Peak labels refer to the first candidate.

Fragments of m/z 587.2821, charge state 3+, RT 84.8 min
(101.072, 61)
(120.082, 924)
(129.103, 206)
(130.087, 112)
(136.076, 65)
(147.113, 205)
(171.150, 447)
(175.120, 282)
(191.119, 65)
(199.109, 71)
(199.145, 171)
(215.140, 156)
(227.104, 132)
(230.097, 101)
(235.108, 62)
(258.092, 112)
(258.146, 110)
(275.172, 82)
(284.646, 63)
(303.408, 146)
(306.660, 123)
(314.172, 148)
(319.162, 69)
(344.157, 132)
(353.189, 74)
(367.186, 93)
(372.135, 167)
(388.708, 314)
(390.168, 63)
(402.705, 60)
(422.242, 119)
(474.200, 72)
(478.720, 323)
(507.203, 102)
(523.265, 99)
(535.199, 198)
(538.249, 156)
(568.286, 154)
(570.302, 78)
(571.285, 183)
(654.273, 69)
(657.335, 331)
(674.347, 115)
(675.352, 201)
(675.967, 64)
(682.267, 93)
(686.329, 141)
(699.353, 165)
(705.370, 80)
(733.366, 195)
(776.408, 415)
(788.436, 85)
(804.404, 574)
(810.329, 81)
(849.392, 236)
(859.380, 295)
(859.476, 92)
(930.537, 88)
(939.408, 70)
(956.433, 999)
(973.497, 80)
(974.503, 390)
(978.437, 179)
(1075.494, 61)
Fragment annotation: 147.113 (y1) | 275.172 (y2) | 422.242 (y3) | 699.353 (y5) | 859.380 (y6) | 956.433 (y7) | 478.720 (y7²⁺) | 733.366 (b6) | 367.186 (b6²⁺) | 804.404 (b7) | 402.705 (b7²⁺) | 129.103 (y1-H2O) | 130.087 (y1-NH3) | 258.146 (y2-NH3) | 939.408 (y7-NH3) | 568.286 (b5-H2O) | 284.646 (b5-H2O²⁺) | 705.370 (a6) | 776.408 (a7) | 230.097 (int(PC[+57.0215]-CO)) | 258.092 (int(PC[+57.0215])) | 372.135 (int(PC[+57.0215]N)) | 535.199 (int(PC[+57.0215]NY)) | 682.267 (int(PC[+57.0215]NYF)) | 810.329 (int(PC[+57.0215]NYFQ)) | 101.072 (Imm-Q) | 120.082 (Imm-F) | 136.076 (Imm-Y)
Likeliest peptide: KRGEDFAPC[+57.0215]NYFQK - very strong, 99%
Formula: C78H114N22O23S; Calculated mass: 1758.8148 Da; Precursor error: +5.5 ppm; Matched intensity: 54%; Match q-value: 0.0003; Precursor neutral mass: 1758.824 Da; Order not shown by the fragments: K1-F6, N10-Y11
Probable second peptide in the scan: VPEYYSFNR, 2+, precursor 587.78. Ions: 175.120 (y1) | 523.265 (y4) | 686.329 (y5) | 849.392 (y6) | 978.437 (y7) | 1075.494 (y8)

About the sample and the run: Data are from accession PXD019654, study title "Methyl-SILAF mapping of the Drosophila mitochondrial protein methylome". Material from Drosophila melanogaster was analysed. Enzyme: trypsin. Fragmentation was done with HCD.